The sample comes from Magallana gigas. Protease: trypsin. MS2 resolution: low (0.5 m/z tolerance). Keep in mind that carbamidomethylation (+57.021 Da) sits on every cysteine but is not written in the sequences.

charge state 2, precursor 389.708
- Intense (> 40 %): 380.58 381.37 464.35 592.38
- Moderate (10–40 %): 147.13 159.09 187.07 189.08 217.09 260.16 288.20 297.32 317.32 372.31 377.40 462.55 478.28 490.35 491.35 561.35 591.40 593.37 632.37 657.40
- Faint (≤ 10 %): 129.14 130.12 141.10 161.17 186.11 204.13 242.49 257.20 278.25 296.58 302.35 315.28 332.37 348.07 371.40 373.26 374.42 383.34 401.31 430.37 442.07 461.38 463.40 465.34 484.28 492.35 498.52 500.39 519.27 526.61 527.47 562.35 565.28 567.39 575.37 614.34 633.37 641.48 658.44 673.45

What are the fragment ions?
y1 +K = 147.13, y2 +L = 260.16, y3 +G = 317.32, y4 +F = 464.35, y5 +Q = 592.38, y6(2+) +A = 332.37, b2 +DA = 187.07, b3 +Q = 315.28, b5 +FG = 519.27, b6 +L = 632.37, y1-18 = 129.14, y5-17 = 575.37, b6-18 = 614.34, a2 = 159.09, precursor-18(2+) = 380.58, y4 iso1 = 465.34, y5 iso1 = 593.37, b6 iso1 = 633.37

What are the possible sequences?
{"DAQFGLK": 0.98}

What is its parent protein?
Ras GTPase-activating-like protein IQGAP1 (A0A8W8HRH0), residues 614 to 620; it is shared, with other genes numbering 2.

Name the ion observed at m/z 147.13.
m/z 147.13 represents y1, namely the last residue (K), charge 1+.

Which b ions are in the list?
b2, b3, b5 and b6.

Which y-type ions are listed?
y1, y2, y3, y4, y5 and y6.